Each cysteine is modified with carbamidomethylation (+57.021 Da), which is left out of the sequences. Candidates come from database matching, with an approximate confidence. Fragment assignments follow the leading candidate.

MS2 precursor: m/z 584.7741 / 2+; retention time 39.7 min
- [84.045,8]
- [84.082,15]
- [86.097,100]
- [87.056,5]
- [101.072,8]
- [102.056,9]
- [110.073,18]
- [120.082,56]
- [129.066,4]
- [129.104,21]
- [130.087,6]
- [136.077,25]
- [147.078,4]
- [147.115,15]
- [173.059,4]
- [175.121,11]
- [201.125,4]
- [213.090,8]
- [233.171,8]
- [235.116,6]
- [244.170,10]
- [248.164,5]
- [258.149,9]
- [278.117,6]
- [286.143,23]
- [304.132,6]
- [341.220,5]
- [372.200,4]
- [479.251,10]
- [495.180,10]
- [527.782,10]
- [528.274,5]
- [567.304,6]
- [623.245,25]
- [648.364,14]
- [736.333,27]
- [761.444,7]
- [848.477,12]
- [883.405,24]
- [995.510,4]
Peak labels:
| m/z | ion |
|---|---|
| 175.121 | y1+ +R |
| 495.180 | y3+ +CC |
| 623.245 | y4+ +Q |
| 736.333 | y5+ +L |
| 883.405 | y6+ +F |
| 173.059 | b2+ +DG |
| 286.143 | b3+ +L |
| 258.149 | a3+ |
| 84.045 | imm. Q-NH3 |
| 86.097 | imm. L/I |
| 101.072 | imm. Q |
| 120.082 | imm. F |
Likeliest peptide: DGLFLQCCR
Confidence: 0.99
Mods: only the fixed ones
Formula: C48H77N15O15S2
Monoisotopic mass: 1167.5165 Da
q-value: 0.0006
From protein: Isocitrate dehydrogenase [NAD] subunit gamma, mitochondrial (IDH3G, P51553)
Order taken from the database: D1-G2

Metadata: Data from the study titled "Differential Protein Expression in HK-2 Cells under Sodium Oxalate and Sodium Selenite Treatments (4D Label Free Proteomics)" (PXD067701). Material from Homo sapiens was analysed. Recorded for this sample: strain: HK-2; material: cells. Protein cleavage by trypsin. Acquisition details: instrument Q Exactive, fragmentation HCD.